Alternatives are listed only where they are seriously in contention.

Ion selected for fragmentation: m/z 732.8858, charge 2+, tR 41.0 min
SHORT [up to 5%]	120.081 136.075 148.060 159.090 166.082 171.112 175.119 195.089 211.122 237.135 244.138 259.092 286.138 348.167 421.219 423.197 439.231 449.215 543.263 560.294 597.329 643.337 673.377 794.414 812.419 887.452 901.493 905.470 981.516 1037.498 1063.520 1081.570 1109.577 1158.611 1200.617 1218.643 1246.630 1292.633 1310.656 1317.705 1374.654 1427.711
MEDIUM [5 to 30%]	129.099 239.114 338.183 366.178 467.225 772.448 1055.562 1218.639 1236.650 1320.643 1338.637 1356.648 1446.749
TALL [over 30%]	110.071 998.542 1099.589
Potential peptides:
1) (ac)-SVHTPEVLWAQR | 0.99
Precursor error: +3.4 ppm
Share of listed intensity explained: 71%
Measured neutral mass: 1463.757 Da
Explained peaks: imm. H = 110.071, imm. W = 159.090, y1 = 175.119, internal VH = 237.135, internal HT = 239.114, a3 = 338.183, b3-H2O = 348.167, b3 = 366.178, a4 = 439.231, b4-H2O = 449.215, b4 = 467.225, y4-NH3 = 543.263, y4 = 560.294, y5 = 673.377, y6 = 772.448, y7 = 901.493, b8 = 905.470, y8-NH3 = 981.516, y8 = 998.542, y9-H2O = 1081.570, y9 = 1099.589, y10-H2O = 1218.639, y10 = 1236.650, y11-H2O = 1317.705

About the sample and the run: Enzyme: trypsin.